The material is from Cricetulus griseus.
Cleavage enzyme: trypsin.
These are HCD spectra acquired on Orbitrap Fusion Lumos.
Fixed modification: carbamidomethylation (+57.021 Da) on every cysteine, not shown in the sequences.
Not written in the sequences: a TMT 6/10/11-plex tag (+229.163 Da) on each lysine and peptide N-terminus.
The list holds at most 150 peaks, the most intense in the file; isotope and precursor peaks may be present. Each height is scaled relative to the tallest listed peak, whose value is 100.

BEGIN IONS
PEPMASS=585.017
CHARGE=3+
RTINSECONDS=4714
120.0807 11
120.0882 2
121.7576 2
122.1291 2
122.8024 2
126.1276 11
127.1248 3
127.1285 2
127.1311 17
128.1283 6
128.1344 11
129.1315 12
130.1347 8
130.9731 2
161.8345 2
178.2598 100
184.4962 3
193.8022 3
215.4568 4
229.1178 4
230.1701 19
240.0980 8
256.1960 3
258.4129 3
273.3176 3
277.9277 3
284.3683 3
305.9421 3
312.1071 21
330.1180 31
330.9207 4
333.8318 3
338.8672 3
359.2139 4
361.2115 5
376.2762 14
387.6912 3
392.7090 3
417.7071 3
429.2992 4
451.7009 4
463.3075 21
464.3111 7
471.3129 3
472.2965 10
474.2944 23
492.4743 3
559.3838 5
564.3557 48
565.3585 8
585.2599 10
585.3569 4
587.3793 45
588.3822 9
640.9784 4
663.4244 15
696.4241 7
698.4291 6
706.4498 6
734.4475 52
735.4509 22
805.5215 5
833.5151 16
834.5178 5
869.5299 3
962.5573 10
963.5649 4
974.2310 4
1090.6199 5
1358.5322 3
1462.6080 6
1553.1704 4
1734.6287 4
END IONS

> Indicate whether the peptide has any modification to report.
No modifications to list.

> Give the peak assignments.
[(376.2762, "y1 +K"), (463.3075, "y2 +S"), (564.3557, "y3 +T"), (663.4244, "y4 +V"), (361.2115, "b1 +M"), (474.2944, "b2 +L"), (587.3793, "b3 +L"), (734.4475, "b4 +F"), (833.5151, "b5 +V"), (962.5573, "b6 +E"), (1090.6199, "b7 +Q"), (559.3838, "a3"), (706.4498, "a4"), (805.5215, "a5"), (229.1178, "int(VE)"), (120.0807, "immonium F"), (230.1701, "cleaved tag"), (126.1276, "tag reporter"), (127.1248, "tag reporter"), (127.1285, "tag reporter"), (127.1311, "tag reporter"), (128.1283, "tag reporter"), (128.1344, "tag reporter"), (129.1315, "tag reporter"), (130.1347, "tag reporter"), (464.3111, "y2 iso1"), (565.3585, "y3 iso1"), (588.3822, "b3 iso1"), (735.4509, "b4 iso1"), (834.5178, "b5 iso1"), (963.5649, "b6 iso1")]

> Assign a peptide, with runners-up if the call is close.
  MLLFVEQVTSK (confidence 99%)